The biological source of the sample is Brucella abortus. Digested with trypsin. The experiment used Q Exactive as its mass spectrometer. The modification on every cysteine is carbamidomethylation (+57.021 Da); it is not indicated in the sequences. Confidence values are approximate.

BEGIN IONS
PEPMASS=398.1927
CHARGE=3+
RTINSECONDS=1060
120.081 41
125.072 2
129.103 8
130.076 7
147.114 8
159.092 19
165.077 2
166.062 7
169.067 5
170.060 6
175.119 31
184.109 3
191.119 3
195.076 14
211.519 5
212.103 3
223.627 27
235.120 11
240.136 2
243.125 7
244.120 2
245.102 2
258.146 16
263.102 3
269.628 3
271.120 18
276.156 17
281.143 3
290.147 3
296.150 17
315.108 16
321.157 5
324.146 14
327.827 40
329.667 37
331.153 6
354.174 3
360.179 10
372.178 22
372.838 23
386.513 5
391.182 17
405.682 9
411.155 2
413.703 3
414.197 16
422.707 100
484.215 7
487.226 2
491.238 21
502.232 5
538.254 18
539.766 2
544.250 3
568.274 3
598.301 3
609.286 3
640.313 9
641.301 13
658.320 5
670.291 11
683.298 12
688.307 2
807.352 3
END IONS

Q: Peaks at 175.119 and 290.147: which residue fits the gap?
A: The spacing of 115.028 matches aspartate (D), whose residue mass is 115.027.

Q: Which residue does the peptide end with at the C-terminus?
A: Residue: arginine (R).

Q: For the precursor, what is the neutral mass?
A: Neutral mass = 3 × (m/z − 1.00728) = 1191.556 Da.

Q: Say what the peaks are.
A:
175.119	y(1) +R
290.147	y(2) +D
223.627	y(3)^2 +R
281.143	y(4)^2 +D
329.667	y(5)^2 +P
422.707	y(6)^2 +W
491.238	y(7)^2 +H
327.827	y(7)^3
539.766	y(8)^2 +P
360.179	y(8)^3
212.103	b(2) +NP
544.250	y(4)-17
640.313	y(5)-18
641.301	y(5)-17
321.157	y(5)-17^2
413.703	y(6)-18^2
414.197	y(6)-17^2
195.076	b(2)-17
331.153	b(3)-18
184.109	a(2)
235.120	internal PH
296.150	internal HW-28
324.146	internal HW
484.215	internal PDRD
159.092	imm. W

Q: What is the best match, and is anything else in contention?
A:
- NPHWPDRDR (prob. 99%)